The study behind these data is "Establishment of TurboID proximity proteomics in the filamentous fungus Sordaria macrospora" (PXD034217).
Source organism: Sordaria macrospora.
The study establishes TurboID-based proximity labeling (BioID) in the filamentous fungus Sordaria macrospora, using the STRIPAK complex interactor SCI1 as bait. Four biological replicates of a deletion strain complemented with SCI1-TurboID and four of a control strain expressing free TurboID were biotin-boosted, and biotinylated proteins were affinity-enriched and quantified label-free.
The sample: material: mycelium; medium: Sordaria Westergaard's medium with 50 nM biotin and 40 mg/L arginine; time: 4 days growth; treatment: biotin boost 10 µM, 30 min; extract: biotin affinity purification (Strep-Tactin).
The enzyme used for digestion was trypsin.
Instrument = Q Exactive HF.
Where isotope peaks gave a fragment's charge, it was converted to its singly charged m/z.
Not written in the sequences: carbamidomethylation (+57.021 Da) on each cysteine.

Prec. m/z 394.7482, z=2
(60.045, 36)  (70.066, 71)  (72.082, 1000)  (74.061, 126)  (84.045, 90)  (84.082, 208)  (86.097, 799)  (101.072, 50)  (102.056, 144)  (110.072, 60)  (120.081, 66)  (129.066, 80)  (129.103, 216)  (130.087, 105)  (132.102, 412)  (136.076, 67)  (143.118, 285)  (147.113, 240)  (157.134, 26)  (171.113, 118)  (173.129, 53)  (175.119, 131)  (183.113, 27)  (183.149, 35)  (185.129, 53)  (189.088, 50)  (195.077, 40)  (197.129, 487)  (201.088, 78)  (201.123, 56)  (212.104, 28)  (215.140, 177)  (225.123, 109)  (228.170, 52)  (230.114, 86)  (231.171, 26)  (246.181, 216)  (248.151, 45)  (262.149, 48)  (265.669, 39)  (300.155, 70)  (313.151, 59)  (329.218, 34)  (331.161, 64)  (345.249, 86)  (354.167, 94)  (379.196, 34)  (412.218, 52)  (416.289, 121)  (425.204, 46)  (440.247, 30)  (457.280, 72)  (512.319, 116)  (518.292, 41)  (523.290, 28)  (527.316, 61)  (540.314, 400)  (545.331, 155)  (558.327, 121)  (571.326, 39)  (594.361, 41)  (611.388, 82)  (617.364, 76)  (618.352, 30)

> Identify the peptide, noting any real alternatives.
KVTQTVL
Confidence in the match: 0.95

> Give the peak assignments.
{"72.082": "Imm-V", "74.061": "Imm-T", "84.045": "Imm-Q-NH3", "84.082": "Imm-K-NH3", "86.097": "Imm-L/I", "101.072": "Imm-Q", "132.102": "y1", "228.170": "b2", "231.171": "y2", "313.151": "int(TQT-H2O)", "329.218": "b3", "331.161": "int(TQT)", "440.247": "b4-NH3", "457.280": "b4", "540.314": "b5-H2O", "558.327": "b5"}

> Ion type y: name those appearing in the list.
y1 and y2.

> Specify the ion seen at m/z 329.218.
For m/z 329.218, the assignment is b3: the first 3 residues (KVT), charge 1+.

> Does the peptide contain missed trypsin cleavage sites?
Missed cleavage count: 1; located after K1.